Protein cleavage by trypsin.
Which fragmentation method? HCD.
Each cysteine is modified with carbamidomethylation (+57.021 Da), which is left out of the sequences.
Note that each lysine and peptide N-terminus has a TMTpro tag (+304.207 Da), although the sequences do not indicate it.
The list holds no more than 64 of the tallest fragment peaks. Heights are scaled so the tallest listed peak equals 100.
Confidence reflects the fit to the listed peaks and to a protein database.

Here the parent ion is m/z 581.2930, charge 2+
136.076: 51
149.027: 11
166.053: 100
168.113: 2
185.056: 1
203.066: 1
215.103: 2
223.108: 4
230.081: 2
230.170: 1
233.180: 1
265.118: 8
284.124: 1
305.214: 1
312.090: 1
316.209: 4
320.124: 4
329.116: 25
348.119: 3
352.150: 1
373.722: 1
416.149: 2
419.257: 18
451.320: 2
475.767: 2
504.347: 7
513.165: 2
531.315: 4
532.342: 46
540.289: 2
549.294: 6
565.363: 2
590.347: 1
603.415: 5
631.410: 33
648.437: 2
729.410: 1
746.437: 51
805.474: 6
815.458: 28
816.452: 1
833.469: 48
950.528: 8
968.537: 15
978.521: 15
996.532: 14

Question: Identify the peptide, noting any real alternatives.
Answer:
  NLVDSYM(ox) - secure, 99%

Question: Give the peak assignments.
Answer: 136.076 (imm. Y), 166.053 (y1+), 185.056 (int DS-H2O), 203.066 (int DS), 215.103 (int VD), 265.118 (y2-CH4SO+), 305.214 (intact tag), 329.116 (y2+), 352.150 (y3-CH4SO+), 416.149 (y3+), 419.257 (b1+), 504.347 (a2+), 513.165 (y4-H2O+), 532.342 (b2+), 549.294 (prec-CH4SO++), 603.415 (a3+), 631.410 (b3+), 729.410 (b4-NH3+), 746.437 (b4+), 805.474 (a5+), 815.458 (b5-H2O+), 833.469 (b5+), 968.537 (a6+), 978.521 (b6-H2O+), 996.532 (b6+)

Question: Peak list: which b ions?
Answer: b1, b2, b3, b4, b5 and b6.

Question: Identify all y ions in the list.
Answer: y1, y2 and y3.

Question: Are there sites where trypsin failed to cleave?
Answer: Zero missed sites.